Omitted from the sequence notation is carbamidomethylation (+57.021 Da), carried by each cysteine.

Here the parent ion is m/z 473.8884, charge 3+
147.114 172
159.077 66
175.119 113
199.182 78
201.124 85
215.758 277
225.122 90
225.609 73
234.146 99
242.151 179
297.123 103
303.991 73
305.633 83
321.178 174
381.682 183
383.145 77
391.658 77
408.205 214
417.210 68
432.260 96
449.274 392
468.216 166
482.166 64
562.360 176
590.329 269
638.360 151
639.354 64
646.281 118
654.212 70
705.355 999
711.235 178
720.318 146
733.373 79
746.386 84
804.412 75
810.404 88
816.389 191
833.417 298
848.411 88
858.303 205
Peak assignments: none
Peptide call: unknown
Precursor neutral mass: 1418.643 Da

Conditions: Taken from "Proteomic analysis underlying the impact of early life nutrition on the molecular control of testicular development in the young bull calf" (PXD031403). organism=Bos taurus. Recorded for this sample: material: testes parenchyma. The digest was prepared with trypsin. Acquired on Q Exactive with HCD.